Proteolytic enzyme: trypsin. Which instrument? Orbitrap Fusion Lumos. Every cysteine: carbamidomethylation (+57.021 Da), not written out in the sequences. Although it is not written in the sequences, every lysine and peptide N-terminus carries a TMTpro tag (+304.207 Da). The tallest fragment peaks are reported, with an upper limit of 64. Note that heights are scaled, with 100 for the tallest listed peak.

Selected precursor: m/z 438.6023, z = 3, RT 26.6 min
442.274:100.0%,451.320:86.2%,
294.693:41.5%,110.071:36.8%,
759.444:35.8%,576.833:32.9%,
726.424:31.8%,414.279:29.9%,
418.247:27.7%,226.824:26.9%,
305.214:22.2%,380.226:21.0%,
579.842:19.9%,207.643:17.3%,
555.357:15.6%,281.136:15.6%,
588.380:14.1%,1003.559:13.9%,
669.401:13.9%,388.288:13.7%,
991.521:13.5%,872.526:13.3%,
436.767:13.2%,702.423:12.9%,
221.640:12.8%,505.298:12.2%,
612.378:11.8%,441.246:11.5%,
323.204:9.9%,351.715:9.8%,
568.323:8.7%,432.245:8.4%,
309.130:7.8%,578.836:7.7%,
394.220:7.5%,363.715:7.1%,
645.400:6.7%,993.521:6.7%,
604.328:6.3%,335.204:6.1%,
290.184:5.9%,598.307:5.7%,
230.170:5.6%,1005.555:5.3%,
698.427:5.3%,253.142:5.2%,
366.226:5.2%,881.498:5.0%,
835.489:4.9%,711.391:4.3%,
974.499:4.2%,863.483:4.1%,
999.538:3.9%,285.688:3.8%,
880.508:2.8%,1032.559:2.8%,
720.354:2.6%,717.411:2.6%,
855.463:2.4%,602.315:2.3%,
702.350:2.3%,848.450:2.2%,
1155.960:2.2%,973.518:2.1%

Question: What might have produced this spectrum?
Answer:
  HIGGGHK (firm, 99%)

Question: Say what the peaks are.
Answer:
- imm(H), 110.071
- b1(2+), 221.640
- y2(2+), 294.693
- whole tag, 305.214
- internal GGGH, 309.130
- y3(2+), 323.204
- b4(2+), 335.204
- y4(2+), 351.715
- b5(2+), 363.715
- y5(2+), 380.226
- a1, 414.279
- b6(2+), 432.245
- y6(2+), 436.767
- b1, 442.274
- y1, 451.320
- b2, 555.357
- y2, 588.380
- b3, 612.378
- y3, 645.400
- b4, 669.401
- a5, 698.427
- y4, 702.423
- b5, 726.424
- y5, 759.444
- a6, 835.489
- b6, 863.483
- y6, 872.526

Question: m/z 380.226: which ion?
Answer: Identity of m/z 380.226: y5(2+) - the last 5 residues (GGGHK), charge 2+.